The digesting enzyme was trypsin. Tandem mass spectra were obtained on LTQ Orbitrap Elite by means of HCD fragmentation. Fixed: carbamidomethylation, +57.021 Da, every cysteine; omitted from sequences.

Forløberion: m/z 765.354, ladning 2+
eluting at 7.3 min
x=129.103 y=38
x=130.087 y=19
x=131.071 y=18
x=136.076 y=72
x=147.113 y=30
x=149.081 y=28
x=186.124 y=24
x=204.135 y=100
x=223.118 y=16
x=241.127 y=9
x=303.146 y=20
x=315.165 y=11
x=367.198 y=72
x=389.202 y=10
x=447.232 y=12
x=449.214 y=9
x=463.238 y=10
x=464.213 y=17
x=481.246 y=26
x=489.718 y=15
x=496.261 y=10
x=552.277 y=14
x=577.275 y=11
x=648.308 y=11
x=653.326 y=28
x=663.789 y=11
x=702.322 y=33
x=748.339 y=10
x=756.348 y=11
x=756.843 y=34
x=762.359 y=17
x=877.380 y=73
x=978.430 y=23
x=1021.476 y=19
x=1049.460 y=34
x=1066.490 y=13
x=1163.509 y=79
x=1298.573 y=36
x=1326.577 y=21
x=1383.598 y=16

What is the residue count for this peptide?
A total of 13 residues.

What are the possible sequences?
  YREQANDTANYGK - secure

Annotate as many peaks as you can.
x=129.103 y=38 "y1-H2O"
x=130.087 y=19 "y1-NH3"
x=131.071 y=18 "?"
x=136.076 y=72 "Y immonium"
x=147.113 y=30 "y1"
x=149.081 y=28 "?"
x=186.124 y=24 "y2-H2O"
x=204.135 y=100 "y2"
x=223.118 y=16 "?"
x=241.127 y=9 "?"
x=303.146 y=20 "b2-NH3"
x=315.165 y=11 "?"
x=367.198 y=72 "y3"
x=389.202 y=10 "?"
x=447.232 y=12 "?"
x=449.214 y=9 "b3"
x=463.238 y=10 "?"
x=464.213 y=17 "y4-NH3"
x=481.246 y=26 "y4"
x=489.718 y=15 "b8++"
x=496.261 y=10 "?"
x=552.277 y=14 "y5"
x=577.275 y=11 "b4"
x=648.308 y=11 "b5"
x=653.326 y=28 "y6"
x=663.789 y=11 "b11++"
x=702.322 y=33 "?"
x=748.339 y=10 "?"
x=756.348 y=11 "parent-H2O++"
x=756.843 y=34 "parent-NH3++"
x=762.359 y=17 "b6"
x=877.380 y=73 "b7"
x=978.430 y=23 "b8"
x=1021.476 y=19 "a9"
x=1049.460 y=34 "b9"
x=1066.490 y=13 "?"
x=1163.509 y=79 "b10"
x=1298.573 y=36 "a11"
x=1326.577 y=21 "b11"
x=1383.598 y=16 "b12"

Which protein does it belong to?
Telomerase-binding protein EST1A (Smg6, P61406), residues 737 to 749.

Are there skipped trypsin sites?
1 (after R2).

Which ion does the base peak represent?
It is y2 at m/z 204.135: the last 2 residues (GK), charge 1+.